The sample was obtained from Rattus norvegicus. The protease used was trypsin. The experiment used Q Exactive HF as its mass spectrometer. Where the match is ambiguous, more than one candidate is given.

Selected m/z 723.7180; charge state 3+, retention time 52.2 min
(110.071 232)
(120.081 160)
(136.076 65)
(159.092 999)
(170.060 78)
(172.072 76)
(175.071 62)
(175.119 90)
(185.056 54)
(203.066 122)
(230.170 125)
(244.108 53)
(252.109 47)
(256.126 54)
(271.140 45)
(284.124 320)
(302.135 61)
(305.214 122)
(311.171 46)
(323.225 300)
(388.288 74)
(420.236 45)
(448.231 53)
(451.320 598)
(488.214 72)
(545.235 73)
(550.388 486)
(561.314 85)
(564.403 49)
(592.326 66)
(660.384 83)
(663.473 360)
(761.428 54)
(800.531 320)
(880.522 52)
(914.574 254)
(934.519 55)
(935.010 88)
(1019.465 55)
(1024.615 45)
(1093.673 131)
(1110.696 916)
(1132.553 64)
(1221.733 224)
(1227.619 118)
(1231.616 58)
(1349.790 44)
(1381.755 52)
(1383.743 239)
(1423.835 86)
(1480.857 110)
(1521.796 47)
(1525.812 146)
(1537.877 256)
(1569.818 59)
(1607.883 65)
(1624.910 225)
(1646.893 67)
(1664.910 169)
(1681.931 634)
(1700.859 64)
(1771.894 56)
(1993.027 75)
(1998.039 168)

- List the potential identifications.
  1) DSVWGSGGGQQPVNHLVK(+304.21): near certain, 99%

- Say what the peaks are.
  - 110.07: imm(H)
- 159.09: imm(W)
- 172.07: GGG internal
- 175.07: a_2
- 185.06: b_2-H2O
- 203.07: b_2
- 244.11: WG internal
- 252.11: NH internal
- 284.12: b_3-H2O
- 302.14: b_3
- 305.21: whole tag
- 311.17: PVN internal
- 448.23: PVNH internal
- 451.32: y_1
- 488.21: b_4
- 545.24: b_5
- 550.39: y_2
- 561.31: PVNHL internal
- 660.38: PVNHLV internal
- 663.47: y_3
- 800.53: y_4
- 914.57: y_5
- 1093.67: y_7-NH3
- 1110.70: y_7
- 1221.73: y_8-NH3
- 1349.79: y_9-NH3
- 1423.84: y_10
- 1480.86: y_11
- 1537.88: y_12
- 1607.88: y_13-NH3
- 1624.91: y_13
- 1664.91: y_14-NH3
- 1681.93: y_14

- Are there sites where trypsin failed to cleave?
  The peptide contains none.

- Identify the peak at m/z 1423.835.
  Identity of m/z 1423.835: y_10 - the last 10 residues (GQQPVNHLVK), charge 1+.

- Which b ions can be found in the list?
  b2, b3, b4 and b5.

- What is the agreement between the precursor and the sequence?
  Calculated m/z: 723.7172; error: +1.0 ppm.